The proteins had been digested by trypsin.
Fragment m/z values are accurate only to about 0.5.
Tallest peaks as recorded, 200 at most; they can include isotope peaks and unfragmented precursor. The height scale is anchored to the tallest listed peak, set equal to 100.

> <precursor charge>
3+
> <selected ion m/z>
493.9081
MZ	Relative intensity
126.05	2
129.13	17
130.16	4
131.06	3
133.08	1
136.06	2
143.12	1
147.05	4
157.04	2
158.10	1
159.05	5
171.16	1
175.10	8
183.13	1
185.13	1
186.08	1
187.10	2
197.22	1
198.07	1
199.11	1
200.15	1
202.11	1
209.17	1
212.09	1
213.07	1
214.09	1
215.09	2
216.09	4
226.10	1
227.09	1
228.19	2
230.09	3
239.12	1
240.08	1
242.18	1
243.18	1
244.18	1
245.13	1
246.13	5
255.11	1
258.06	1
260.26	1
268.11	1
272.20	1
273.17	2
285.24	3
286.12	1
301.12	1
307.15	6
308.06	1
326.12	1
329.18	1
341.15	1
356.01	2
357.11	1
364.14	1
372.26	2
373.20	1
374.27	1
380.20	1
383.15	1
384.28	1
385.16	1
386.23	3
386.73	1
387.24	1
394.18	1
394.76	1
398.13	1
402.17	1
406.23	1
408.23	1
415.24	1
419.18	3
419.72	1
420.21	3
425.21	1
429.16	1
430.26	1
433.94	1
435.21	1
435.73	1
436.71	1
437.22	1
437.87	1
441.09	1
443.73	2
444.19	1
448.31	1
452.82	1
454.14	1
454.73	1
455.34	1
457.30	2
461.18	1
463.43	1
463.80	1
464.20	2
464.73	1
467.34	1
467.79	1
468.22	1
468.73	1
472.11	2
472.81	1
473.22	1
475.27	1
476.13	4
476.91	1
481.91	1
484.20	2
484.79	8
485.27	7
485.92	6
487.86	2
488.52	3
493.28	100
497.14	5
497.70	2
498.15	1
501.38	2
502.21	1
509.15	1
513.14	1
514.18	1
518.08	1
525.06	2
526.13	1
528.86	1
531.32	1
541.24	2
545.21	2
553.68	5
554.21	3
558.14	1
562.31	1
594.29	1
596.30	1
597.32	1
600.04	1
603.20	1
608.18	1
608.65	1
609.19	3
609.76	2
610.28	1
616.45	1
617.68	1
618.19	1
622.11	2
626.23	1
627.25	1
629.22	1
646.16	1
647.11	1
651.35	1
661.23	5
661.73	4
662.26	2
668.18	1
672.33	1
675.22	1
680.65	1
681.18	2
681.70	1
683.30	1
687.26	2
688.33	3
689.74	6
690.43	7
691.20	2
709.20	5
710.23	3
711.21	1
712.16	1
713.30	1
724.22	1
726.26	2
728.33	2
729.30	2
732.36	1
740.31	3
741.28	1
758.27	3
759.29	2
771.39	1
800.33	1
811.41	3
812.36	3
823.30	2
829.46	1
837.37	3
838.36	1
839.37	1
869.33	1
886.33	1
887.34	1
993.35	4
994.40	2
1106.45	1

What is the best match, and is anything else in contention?
TGSQIGVKSEGEC[Carbamidomethyl]K
Certainty: high

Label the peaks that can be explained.
147.05 (y1) | 307.15 (y2) | 622.11 (y5) | 709.20 (y6) | 837.37 (y7) | 993.35 (y9) | 497.14 (y9²⁺) | 1106.45 (y10) | 553.68 (y10²⁺) | 661.23 (y12²⁺) | 689.74 (y13²⁺) | 159.05 (b2) | 246.13 (b3) | 771.39 (b8) | 386.23 (b8²⁺) | 129.13 (y1-H2O) | 476.13 (y4-NH3) | 485.27 (b10-H2O²⁺) | 710.23 (y6 13C) | 838.36 (y7 13C) | 994.40 (y9 13C)

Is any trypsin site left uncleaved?
It contains 1, located after K8.